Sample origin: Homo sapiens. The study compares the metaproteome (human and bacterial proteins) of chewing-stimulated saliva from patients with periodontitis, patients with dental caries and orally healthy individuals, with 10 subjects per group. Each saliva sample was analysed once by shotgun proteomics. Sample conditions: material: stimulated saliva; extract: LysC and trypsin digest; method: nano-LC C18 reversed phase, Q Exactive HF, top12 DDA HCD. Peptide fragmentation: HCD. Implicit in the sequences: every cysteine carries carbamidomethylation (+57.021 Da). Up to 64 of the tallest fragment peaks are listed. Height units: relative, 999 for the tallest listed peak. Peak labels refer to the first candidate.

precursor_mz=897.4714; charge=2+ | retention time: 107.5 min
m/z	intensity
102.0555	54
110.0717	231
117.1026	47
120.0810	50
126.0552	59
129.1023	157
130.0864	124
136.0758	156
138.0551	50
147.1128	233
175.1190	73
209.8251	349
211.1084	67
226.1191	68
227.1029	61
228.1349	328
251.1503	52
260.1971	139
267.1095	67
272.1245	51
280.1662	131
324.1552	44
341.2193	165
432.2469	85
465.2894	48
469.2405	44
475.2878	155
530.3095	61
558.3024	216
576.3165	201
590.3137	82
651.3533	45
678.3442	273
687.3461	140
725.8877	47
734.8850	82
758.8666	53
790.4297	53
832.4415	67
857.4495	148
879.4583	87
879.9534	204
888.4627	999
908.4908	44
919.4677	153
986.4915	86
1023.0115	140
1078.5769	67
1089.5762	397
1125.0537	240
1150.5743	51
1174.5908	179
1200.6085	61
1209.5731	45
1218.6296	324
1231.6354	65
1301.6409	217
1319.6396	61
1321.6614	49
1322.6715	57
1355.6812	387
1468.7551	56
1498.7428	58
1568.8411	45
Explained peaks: 147.1128 (y1), 260.1971 (y2), 475.2878 (y4), 590.3137 (y5), 790.4297 (y7), 919.4677 (y8), 1089.5762 (y10), 1218.6296 (y11), 1355.6812 (y12), 678.3442 (y12(2+)), 1468.7551 (y13), 734.8850 (y13(2+)), 227.1029 (b2), 576.3165 (b5), 1319.6396 (b12), 129.1023 (y1-H2O), 130.0864 (y1-NH3), 1200.6085 (y11-H2O), 725.8877 (y13-H2O(2+)), 558.3024 (b5-H2O), 687.3461 (b6-H2O), 857.4495 (b8-H2O), 986.4915 (b9-H2O), 1301.6409 (b12-H2O), 758.8666 (b14-H2O(2+)), 102.0555 (a1), 888.4627 (prec-H2O(2+)), 251.1503 (internal LH), 267.1095 (internal HE), 110.0717 (H immonium)
First choice: EPVLHEGLETVDNTLK
ID confidence: 99%
Monoisotopic mass: 1792.9207 Da
Error: +4.2 ppm
Intensity explained: 62%
Backbone bonds with an ion: 11 of 15
Taxon: Homo sapiens
Measured neutral mass: 1792.928 Da
Residues the ladder does not order: E1-P2, G7-L8, T10-V11, N13-T14